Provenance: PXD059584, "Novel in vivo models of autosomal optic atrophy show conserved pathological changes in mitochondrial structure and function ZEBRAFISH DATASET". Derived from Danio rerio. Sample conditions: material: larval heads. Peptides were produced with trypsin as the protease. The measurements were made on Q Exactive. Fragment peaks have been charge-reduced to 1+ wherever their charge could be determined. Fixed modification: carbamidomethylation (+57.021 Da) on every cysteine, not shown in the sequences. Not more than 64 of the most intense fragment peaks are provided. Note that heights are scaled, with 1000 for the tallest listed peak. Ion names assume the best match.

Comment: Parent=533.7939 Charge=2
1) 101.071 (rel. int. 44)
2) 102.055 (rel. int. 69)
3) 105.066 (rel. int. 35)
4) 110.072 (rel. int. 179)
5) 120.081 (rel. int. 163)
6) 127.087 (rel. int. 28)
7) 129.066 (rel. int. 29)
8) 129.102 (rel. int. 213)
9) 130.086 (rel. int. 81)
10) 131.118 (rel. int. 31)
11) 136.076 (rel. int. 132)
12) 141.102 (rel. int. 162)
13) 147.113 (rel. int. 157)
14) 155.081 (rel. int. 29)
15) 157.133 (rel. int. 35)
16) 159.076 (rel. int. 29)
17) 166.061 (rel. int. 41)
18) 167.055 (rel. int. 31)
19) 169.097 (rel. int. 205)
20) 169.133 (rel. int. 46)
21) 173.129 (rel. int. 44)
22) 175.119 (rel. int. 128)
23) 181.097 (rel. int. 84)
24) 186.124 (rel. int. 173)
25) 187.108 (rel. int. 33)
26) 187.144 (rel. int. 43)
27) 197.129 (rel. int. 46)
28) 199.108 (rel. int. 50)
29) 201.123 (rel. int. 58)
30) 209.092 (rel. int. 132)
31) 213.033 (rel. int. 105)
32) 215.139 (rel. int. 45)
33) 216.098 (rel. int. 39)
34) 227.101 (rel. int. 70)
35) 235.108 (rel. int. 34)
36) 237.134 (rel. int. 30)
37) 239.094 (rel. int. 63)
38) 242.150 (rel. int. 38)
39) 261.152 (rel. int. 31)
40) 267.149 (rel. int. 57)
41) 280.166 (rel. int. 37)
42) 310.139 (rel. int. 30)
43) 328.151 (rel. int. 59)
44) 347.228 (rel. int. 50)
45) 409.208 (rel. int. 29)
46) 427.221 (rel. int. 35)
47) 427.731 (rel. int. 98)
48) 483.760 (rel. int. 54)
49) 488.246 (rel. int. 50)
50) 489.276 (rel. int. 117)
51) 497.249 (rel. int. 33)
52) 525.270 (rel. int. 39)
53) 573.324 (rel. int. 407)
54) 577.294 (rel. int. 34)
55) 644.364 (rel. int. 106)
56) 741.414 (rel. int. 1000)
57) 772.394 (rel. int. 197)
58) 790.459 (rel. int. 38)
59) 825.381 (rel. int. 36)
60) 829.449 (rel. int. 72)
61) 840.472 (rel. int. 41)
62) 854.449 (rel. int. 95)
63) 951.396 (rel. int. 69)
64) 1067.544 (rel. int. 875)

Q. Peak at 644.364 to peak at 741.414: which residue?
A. The residue matching the gap of 97.050 is proline (P), residue mass 97.053.

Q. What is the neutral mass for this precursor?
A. A neutral mass of 1065.573 Da follows from (m/z − 1.00728) × 2.

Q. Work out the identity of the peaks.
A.
mz,ion
147.11,y1
347.23,y3
573.32,y5
644.36,y6
741.41,y7
227.10,b2
129.10,y1-H2O
130.09,y1-NH3
209.09,b2-H2O
102.06,a1
199.11,a2
310.14,internal PET-H2O
328.15,internal PET
427.22,internal PETV

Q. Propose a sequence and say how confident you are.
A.
- EPVPAPETVK (0.99)

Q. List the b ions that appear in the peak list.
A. b2.

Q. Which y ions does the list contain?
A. y1, y3, y5, y6 and y7.

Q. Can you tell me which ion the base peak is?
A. m/z 741.414, ion y7, the last 7 residues (PAPETVK), charge 1+.